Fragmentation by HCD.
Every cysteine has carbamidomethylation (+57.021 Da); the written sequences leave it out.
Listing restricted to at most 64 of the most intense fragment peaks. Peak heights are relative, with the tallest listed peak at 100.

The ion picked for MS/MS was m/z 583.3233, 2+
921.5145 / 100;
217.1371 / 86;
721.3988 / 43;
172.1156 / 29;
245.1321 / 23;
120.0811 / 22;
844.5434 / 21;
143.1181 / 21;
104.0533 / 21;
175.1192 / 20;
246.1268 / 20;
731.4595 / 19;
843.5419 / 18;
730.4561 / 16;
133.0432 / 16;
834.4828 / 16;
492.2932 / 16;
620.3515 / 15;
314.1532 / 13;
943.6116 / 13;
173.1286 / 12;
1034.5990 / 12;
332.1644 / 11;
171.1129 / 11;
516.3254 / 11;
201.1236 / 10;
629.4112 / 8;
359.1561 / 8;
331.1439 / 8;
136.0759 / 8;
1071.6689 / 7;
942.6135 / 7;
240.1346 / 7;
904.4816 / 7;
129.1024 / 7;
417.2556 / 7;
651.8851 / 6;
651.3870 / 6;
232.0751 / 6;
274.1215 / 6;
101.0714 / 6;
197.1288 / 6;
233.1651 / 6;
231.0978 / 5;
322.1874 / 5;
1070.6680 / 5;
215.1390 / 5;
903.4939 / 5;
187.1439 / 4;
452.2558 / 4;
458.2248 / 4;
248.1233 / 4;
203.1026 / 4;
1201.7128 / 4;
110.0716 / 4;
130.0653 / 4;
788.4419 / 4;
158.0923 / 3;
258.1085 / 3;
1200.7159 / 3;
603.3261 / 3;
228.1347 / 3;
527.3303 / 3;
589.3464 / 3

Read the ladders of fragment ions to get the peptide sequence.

For the precursor at m/z 583.3233 in charge state 2+, the neutral mass is 1164.632 Da.

y ladder (C-terminus first), start = water + proton (19.018):
y1 175.1192: +156.1014 = R
y2 322.1874: +147.0682 = F
y4 492.2932: +170.1058 = a gap (could be A + V, or G + L/I, in either order)
y5 620.3515: +128.0583 = Q
y6 721.3988: +101.0473 = T
y7 834.4828: +113.0840 = L/I
y8 921.5145: +87.0317 = S
y9 1034.5990: +113.0845 = L/I
The whole peptide (MH+) lies 131.04 above the last y ion, matching M

b ladder (N-terminus first), start = proton (1.007):
b2 245.1321: +244.1248 = a gap (could be F + P, or L/I + M, in either order)
b3 332.1644: +87.0323 = S

That gives MLSLTQ(170.1058 Da)FR; these steps do not settle the rest. Mass does not tell L from I, so L stands for either.

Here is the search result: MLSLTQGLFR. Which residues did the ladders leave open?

The gap of 170.1058 is GL, calculated 170.106.
Its calculated mass is 1164.633 Da, and the precursor gives 1164.632.

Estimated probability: 99%
Peak labels:
  175.1192 y1 +R
  322.1874 y2 +F
  492.2932 y4 +GL
  620.3515 y5 +Q
  721.3988 y6 +T
  834.4828 y7 +L
  921.5145 y8 +S
  1034.5990 y9 +L
  245.1321 b2 +ML
  332.1644 b3 +S
  158.0923 y1-17
  603.3261 y5-17
  904.4816 y8-17
  452.2558 y8-18^2
  314.1532 b3-18
  217.1371 a2
  143.1181 internal GL-28
  171.1129 internal GL
  173.1286 internal LS-28
  187.1439 internal LT-28
  197.1288 internal LT-18
  201.1236 internal LS
  215.1390 internal LT
  101.0714 immonium Q
  104.0533 immonium M
  120.0811 immonium F